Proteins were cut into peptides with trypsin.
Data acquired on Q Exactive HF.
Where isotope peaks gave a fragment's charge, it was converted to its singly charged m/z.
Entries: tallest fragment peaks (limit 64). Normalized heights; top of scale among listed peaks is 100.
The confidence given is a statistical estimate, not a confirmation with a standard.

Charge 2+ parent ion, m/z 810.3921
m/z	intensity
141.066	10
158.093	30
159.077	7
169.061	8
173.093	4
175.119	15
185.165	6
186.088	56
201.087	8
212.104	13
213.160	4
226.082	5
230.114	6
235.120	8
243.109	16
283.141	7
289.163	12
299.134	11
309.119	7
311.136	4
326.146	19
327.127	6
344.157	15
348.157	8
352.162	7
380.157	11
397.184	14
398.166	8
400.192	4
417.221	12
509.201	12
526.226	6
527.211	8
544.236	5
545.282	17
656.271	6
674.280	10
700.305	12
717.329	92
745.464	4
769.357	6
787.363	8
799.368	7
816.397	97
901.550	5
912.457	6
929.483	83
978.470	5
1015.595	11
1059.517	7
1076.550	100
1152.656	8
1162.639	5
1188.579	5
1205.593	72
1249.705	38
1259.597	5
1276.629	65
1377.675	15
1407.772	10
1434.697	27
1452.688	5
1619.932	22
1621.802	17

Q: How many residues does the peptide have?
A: Its length is 14 residues.

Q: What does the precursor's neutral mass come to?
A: Mass (neutral) 1618.770 Da, computed as (m/z − 1.00728) × 2.

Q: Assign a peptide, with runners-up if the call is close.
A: NAGTAEFLVD(+57.02)QQNR [90%]

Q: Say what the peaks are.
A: 1076.550 y8; 816.397 y6; 717.329 y5; 929.483 y7; 1205.593 y9; 1276.629 y10; 186.088 b2; 158.093 a2; 1434.697 y12; 326.146 b4-H2O; 545.282 y4; 243.109 b3; 1377.675 y11; 344.157 b4; 175.119 y1; 397.184 b5-H2O; 212.104 int. AGT-H2O; 417.221 y3; 289.163 y2; 700.305 y5-NH3; 141.066 int. GT-H2O; 674.280 b7-NH3; 398.166 b5-NH3; 527.211 b6-NH3; 787.363 b8-NH3; 348.157 int. AEF; 169.061 b2-NH3; 201.087 int. AE; 799.368 y6-NH3; 159.077 int. GT; 1059.517 y8-NH3; 327.127 b4-NH3; 912.457 y7-NH3; 230.114 int. AGT; 526.226 b6-H2O; 185.165 int. LV-CO; 226.082 b3-NH3; 1259.597 y10-NH3; 544.236 b6; 400.192 y3-NH3; 173.093 int. TA; 213.160 int. LV

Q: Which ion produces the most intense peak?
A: The m/z 1076.550 peak is y8, meaning the last 8 residues (FLVDQQNR), charge 1+.

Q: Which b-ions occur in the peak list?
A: b2, b3, b4 and b6.

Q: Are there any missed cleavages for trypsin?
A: No, none.

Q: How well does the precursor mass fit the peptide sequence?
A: Using the theoretical m/z of 810.3923, one obtains an error of -0.2 ppm.